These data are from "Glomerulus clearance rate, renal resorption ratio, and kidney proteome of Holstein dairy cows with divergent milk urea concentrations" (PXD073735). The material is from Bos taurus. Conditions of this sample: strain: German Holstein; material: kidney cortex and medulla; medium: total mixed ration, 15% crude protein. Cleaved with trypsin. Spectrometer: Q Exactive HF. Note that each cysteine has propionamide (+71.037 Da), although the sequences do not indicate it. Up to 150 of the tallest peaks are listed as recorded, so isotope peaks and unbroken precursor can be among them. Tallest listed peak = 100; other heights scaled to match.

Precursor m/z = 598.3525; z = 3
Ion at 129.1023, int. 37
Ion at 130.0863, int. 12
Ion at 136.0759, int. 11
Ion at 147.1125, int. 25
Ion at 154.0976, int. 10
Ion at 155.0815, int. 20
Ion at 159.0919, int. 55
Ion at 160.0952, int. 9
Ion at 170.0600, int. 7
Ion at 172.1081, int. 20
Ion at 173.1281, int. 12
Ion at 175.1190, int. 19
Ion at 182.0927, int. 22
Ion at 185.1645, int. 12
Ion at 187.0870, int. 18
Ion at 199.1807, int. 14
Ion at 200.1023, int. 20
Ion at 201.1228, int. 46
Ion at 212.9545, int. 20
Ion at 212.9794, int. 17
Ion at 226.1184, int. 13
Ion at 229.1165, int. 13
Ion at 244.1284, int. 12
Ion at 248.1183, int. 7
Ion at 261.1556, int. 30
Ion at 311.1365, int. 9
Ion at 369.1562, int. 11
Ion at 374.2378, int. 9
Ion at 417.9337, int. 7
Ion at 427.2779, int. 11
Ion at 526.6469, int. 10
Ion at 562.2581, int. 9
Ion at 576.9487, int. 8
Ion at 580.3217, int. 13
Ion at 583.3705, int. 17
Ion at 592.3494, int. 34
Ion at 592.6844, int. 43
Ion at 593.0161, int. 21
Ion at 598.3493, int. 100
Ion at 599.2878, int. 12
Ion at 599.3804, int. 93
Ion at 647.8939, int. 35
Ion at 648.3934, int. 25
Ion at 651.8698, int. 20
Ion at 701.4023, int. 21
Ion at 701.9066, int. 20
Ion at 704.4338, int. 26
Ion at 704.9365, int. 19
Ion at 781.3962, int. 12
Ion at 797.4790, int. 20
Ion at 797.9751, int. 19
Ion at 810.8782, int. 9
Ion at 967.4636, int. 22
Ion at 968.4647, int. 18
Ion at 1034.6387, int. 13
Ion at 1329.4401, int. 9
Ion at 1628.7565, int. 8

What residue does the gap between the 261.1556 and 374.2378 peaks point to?
Peak-to-peak difference 113.0822; matches leucine or isoleucine (L/I), residue mass 113.0841.

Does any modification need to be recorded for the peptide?
Modifications to report: none.

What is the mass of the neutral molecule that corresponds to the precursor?
The expression (m/z − 1.00728) × 3 evaluates to 1792.036 Da.

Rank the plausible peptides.
QAWLENIRPVLVINK
Match confidence: very high, 99%

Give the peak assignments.
129.1023 is y1-H2O, 130.0863 is y1-NH3, 147.1125 is y1, 159.0919 is W immonium, 160.0952 is W immonium+i, 172.1081 is a2, 182.0927 is b2-H2O, 200.1023 is b2, 244.1284 is y2-NH3, 261.1556 is y2, 369.1562 is b3-NH3, 374.2378 is y3, 583.3705 is y10^2, 592.3494 is precursor-H2O^3, 592.6844 is precursor-NH3^3, 593.0161 is precursor-NH3^3+i, 598.3493 is precursor^3, 647.8939 is y11^2, 648.3934 is y11^2+i, 651.8698 is b11-H2O^2, 701.4023 is b12-H2O^2, 701.9066 is b12-H2O^2+i, 704.4338 is y12^2, 704.9365 is y12^2+i, 797.4790 is y13^2, 797.9751 is y13^2+i